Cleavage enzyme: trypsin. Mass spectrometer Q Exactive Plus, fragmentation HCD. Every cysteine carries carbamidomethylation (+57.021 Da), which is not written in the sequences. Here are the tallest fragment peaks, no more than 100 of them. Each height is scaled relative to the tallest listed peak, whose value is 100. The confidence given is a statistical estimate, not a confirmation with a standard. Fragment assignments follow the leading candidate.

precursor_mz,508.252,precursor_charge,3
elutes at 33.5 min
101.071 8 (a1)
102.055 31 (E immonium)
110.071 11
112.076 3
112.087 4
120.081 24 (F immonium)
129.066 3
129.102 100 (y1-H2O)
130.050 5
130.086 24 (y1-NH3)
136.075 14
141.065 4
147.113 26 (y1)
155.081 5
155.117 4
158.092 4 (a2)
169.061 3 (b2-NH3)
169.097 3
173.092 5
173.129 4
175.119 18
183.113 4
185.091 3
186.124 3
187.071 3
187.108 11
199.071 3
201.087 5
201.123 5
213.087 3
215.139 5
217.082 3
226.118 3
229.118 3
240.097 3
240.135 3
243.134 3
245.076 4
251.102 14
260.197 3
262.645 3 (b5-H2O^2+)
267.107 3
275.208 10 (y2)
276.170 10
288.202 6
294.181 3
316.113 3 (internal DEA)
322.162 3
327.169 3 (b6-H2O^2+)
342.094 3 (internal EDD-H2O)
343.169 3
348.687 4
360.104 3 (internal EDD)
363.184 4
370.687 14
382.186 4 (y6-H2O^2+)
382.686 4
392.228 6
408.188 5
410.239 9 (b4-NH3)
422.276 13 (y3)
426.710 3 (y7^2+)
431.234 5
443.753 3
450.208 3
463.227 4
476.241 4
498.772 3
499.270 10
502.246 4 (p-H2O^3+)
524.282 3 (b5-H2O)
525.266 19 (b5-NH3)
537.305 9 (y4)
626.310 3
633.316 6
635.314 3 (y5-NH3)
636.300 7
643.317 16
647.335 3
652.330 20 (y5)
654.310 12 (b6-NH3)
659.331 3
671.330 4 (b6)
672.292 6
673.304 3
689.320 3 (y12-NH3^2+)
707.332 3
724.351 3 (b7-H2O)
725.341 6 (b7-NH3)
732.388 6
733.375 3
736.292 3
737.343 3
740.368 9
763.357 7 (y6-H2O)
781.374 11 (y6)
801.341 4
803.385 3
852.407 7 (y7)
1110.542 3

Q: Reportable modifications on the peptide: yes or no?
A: None.

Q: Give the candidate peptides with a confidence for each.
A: QGKLDEAEDDFKK (prob. 0.99)

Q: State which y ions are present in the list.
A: y1, y2, y3, y4, y5, y6 and y7.

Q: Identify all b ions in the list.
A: b6.

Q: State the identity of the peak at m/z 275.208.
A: The annotation at m/z 275.208 is y2, which stands for the last 2 residues (KK), charge 1+.